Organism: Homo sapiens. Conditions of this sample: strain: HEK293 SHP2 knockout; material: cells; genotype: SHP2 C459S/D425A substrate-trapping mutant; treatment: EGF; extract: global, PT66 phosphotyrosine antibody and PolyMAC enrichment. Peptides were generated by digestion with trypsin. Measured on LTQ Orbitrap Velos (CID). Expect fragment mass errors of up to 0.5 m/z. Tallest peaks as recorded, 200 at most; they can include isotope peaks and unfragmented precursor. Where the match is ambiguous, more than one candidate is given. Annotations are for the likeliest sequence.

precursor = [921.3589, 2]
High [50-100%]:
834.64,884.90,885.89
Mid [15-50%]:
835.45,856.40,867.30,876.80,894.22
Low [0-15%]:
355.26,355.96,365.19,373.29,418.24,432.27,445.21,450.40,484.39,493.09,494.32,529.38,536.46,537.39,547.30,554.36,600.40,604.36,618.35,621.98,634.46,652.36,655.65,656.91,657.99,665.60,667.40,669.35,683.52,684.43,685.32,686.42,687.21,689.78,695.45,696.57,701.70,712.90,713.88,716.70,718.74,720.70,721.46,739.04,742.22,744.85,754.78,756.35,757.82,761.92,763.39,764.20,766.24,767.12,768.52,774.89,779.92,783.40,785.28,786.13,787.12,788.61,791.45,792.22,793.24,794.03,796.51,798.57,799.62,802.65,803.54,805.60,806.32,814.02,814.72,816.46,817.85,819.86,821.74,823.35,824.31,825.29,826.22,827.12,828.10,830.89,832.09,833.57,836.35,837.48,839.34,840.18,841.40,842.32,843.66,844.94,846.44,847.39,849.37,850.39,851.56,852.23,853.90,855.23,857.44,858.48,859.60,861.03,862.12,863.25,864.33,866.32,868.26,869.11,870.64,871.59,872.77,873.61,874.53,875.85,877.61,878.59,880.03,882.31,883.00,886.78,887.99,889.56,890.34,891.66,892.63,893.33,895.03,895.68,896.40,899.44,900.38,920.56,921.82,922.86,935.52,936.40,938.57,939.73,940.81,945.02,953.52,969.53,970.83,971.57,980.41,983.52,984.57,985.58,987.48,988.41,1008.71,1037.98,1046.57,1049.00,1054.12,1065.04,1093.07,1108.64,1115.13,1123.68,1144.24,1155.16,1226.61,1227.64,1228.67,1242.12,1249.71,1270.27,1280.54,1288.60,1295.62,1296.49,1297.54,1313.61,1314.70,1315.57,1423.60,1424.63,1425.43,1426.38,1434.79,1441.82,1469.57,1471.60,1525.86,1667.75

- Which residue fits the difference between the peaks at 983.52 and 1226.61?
  The difference is 243.09, which corresponds to tyrosine (Y) with phosphorylation, residue mass 243.03.

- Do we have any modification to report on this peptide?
  Reportable modification: yes; phosphorylation on Y7 and oxidation on M11.

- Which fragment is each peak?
  373.29 y3 +PTR; 536.46 y4 +Y; 683.52 y5 +M(+15.99); 798.57 y6 +D; 855.23 y7 +G; 983.52 y8 +Q; 1226.61 y9 +Y(+79.97); 1313.61 y10 +S; 834.64 y13²⁺ +PEQ; 529.38 b5; 987.48 b8 +SY(+79.97)Q; 1469.57 b12; 355.26 y3-H2O; 837.48 y7-H2O; 1295.62 y10-H2O; 841.40 b7-H2O; 969.53 b8-H2O; 537.39 y4 isotope; 684.43 y5 isotope; 799.62 y6 isotope; 984.57 y8 isotope; 988.41 b8 isotope; 1227.64 y9 isotope; 1314.70 y10 isotope

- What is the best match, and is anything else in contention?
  {"SSPEQSY(+79.97)QGDM(+15.99)YPTR": 0.98}

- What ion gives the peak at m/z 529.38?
  m/z 529.38 is b5: the first 5 residues (SSPEQ), charge 1+.

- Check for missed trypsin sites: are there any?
  There are none.

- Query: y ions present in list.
  y3, y4, y5, y6, y7, y8, y9, y10 and y13.